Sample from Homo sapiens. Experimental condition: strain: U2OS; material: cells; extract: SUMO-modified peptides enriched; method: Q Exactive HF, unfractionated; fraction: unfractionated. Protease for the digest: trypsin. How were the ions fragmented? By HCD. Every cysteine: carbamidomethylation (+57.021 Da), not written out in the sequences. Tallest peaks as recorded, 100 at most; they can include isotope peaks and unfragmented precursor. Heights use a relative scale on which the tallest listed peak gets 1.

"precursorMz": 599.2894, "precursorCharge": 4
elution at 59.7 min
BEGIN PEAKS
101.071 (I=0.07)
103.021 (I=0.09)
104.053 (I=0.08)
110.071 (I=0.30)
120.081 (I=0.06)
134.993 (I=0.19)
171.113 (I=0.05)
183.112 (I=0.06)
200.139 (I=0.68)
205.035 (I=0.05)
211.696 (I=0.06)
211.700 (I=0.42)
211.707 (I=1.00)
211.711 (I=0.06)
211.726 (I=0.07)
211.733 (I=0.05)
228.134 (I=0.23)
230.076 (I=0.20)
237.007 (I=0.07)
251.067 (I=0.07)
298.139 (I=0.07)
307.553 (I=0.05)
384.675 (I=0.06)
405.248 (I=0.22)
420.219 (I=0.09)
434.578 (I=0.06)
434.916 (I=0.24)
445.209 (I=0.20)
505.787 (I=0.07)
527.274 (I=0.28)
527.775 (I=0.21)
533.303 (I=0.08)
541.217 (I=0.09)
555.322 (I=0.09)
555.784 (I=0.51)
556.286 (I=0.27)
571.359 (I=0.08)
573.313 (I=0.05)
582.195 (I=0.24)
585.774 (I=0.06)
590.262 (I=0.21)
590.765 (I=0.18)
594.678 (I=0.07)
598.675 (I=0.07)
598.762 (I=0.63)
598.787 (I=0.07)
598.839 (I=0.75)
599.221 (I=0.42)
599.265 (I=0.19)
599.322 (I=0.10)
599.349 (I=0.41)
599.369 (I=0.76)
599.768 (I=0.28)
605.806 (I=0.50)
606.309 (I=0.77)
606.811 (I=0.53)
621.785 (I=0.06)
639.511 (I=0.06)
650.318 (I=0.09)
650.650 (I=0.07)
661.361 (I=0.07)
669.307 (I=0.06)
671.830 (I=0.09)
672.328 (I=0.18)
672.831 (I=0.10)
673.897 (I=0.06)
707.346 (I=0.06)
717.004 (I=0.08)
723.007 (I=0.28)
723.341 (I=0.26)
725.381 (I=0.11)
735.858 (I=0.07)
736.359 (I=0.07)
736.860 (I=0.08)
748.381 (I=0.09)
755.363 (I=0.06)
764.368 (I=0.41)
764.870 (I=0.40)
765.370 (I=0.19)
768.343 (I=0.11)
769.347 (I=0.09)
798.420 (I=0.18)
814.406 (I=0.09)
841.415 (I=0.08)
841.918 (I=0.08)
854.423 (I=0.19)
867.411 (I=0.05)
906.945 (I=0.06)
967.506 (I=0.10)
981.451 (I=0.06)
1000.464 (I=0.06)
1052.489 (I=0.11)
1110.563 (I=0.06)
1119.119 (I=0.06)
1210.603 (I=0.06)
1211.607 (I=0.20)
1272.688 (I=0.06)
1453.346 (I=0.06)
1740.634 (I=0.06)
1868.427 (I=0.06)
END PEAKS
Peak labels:
* 606.309 = y12²⁺
* 200.139 = a2
* 606.811 = y12²⁺+i
* 555.784 = y11²⁺
* 764.368 = y16²⁺
* 764.870 = y16²⁺+i
* 110.071 = H immonium
* 723.007 = y22³⁺
* 527.274 = y10²⁺
* 556.286 = y11²⁺+i
* 723.341 = y22³⁺+i
* 228.134 = b2
* 527.775 = y10²⁺+i
* 1211.607 = y12
* 765.370 = y16²⁺+2i
* 798.420 = y7
* 1052.489 = b11
* 768.343 = b7
* 769.347 = b7+i
* 650.318 = y20³⁺
* 671.830 = y13²⁺
* 420.219 = y4
* 104.053 = M immonium
* 717.004 = b22³⁺
* 533.303 = y5
* 736.860 = y15²⁺+2i
* 298.139 = b3-NH3
* 650.650 = y20³⁺+i
* 735.858 = y15²⁺
* 101.071 = Q immonium
* 661.361 = y6
* 736.359 = y15²⁺+i
* 384.675 = b7²⁺
* 755.363 = y16-H2O²⁺
* 707.346 = y14²⁺
* 1110.563 = y11
* 981.451 = b10
* 867.411 = b8
* 171.113 = internal-AV
Plausible peptides: {"NISMHNAVGGAMTGPGTHQLSSAR": "high"}
Modified residues: none | Elemental formula: C97H160N34O33S2 | Matched intensity: 42% | Backbone bonds with an ion: 15 of 23